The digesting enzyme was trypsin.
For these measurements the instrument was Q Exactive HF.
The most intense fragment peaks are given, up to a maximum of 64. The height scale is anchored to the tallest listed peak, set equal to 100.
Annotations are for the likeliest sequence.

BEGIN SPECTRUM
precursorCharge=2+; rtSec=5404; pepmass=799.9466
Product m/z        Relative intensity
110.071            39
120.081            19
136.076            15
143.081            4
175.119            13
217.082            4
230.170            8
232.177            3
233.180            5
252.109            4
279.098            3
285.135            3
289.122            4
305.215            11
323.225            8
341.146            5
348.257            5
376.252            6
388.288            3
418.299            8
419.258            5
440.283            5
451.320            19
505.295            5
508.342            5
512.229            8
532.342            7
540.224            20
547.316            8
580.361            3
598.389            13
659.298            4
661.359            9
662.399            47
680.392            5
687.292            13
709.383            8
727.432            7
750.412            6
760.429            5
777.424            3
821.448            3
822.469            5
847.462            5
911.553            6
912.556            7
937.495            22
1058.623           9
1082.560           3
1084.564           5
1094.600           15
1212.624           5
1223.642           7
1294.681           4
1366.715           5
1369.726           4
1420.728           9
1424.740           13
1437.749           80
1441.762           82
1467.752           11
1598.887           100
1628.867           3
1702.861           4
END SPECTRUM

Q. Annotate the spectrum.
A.
imm(F) 120.08
y1 175.12
intact tag 305.22
a1 348.26
b1 376.25
b2 505.30
y5 662.40
b4 709.38
y6 777.42
b5 822.47
b6 937.50
b7 1084.56
y9 1094.60
b8 1212.62
y10 1223.64
p 1598.89

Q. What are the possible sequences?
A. [+304.2071]-AEGFLDFQVLR
Est. probability: 99%

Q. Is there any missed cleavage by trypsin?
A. None were missed.

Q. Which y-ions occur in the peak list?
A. y1, y5, y6, y9 and y10.